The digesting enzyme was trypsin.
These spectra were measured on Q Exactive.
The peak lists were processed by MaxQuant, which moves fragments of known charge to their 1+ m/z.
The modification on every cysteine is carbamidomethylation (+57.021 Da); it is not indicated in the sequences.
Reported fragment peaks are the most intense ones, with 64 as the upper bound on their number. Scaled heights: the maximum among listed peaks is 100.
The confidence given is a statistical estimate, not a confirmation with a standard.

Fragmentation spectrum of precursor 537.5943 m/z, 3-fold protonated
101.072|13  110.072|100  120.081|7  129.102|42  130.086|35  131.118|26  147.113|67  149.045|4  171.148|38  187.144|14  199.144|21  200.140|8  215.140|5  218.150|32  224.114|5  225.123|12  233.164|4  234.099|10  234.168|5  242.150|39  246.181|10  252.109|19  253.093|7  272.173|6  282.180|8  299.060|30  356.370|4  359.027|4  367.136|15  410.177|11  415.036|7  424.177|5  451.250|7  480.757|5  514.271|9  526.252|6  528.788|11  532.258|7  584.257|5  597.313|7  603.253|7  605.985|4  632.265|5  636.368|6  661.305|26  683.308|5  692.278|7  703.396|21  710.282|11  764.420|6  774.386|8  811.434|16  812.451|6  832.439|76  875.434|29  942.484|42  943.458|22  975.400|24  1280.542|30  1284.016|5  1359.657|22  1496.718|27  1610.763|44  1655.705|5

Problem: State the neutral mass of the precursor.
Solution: In daltons, 1609.761, from (m/z − 1.00728) × 3.

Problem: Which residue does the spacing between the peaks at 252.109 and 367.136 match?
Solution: The gap comes to 115.027. The residue that fits is aspartate (D), residue mass 115.027.

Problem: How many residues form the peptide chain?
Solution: It contains 16 residues.

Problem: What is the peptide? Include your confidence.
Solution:
1) GGHDAGSQHQFTGIAK | high

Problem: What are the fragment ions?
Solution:
101.07  Imm-Q
110.07  Imm-H
120.08  Imm-F
129.10  y1-18
130.09  y1-17
147.11  y1
200.14  y2-18
218.15  y2
224.11  a3
234.10  b3-18
242.15  internal GIA
252.11  b3
367.14  b4
410.18  internal GSQH
424.18  b9(2+)
451.25  y8(2+)
603.25  b12-18(2+)
632.27  b13-17(2+)
636.37  y6
692.28  b8-18
710.28  b8
764.42  y7
975.40  b10
1280.54  b13
1359.66  y13
1496.72  y14
1610.76  prec

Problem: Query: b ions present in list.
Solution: b3, b4, b8, b9, b10 and b13.

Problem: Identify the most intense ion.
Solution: Identity of m/z 110.072: Imm-H - the immonium ion of histidine.

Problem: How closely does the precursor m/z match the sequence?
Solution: The mass error is +0.8 ppm, as the calculated m/z is 537.5938.

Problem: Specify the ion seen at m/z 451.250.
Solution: The ion y8(2+) accounts for m/z 451.250: the last 8 residues (HQFTGIAK), charge 2+.